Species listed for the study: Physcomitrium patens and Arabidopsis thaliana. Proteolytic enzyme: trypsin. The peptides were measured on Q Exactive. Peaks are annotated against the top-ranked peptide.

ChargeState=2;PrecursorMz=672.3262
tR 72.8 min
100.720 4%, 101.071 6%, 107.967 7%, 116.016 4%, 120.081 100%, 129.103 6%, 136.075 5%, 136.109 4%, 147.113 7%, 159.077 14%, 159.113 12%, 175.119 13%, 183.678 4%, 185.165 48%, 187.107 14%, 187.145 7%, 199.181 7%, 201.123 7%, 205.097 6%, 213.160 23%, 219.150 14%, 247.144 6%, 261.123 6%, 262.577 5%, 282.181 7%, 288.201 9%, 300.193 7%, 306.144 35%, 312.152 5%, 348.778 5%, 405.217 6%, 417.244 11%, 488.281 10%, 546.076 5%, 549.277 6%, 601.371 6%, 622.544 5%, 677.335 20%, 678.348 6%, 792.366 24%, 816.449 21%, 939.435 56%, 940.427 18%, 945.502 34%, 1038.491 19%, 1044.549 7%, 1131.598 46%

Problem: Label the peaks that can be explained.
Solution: {"175.119": "y(1)", "288.201": "y(2)", "549.277": "y(4)", "677.335": "y(5)", "792.366": "y(6)", "939.435": "y(7)", "1038.491": "y(8)", "159.077": "b(2)", "306.144": "b(3)", "405.217": "b(4)", "205.097": "int. GF", "219.150": "int. FV-CO", "247.144": "int. FV", "101.071": "immonium Q", "120.081": "immonium F"}

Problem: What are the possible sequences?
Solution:
1. TGFVFDQC(cam)TIR (secure)

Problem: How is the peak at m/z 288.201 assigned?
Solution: The signal at m/z 288.201 corresponds to y(2), namely the last 2 residues (IR), charge 1+.

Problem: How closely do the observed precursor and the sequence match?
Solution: The theoretical value, m/z 672.3243, yields a relative error of +2.9 ppm.

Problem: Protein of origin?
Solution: Pectinesterase (pme1, A9TIA5, Physcomitrium patens), residues 269 to 279 (other genes whose proteins hold it: 1).

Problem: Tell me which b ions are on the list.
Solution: b2, b3 and b4.